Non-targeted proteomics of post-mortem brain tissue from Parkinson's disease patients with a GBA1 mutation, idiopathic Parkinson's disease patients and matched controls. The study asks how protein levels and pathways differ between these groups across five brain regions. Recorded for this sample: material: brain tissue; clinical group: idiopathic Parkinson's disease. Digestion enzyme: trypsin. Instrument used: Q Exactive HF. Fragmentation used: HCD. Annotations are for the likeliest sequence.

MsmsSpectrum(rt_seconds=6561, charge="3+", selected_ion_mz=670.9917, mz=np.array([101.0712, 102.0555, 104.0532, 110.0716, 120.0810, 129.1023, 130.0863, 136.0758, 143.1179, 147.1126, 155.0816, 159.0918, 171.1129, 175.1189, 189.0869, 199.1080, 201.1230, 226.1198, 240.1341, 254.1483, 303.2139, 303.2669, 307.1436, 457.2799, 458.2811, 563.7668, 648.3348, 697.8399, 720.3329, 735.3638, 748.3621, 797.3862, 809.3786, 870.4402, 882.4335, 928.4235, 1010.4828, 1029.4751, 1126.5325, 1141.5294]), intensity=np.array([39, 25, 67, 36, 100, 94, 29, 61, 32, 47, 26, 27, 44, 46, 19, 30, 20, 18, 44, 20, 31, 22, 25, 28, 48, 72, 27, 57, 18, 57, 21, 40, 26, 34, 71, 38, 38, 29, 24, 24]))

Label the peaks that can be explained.
* 175.1189 = y1 +R
* 303.2139 = y2 +K
* 648.3348 = y5 +SEE
* 735.3638 = y6 +S
* 882.4335 = y7 +F
* 1010.4828 = y8 +Q
* 1141.5294 = y9 +M
* 697.8399 = y12++ +PGV
* 748.3621 = y13++ +T
* 240.1341 = b2 +(pyro)-QK
* 870.4402 = b8
* 254.1483 = internal PGV
* 101.0712 = imm Q
* 102.0555 = imm E
* 104.0532 = imm M
* 120.0810 = imm F

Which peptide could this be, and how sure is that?
(pyro)-QKFETPGVMQFSSEEKR
Est. probability: 99%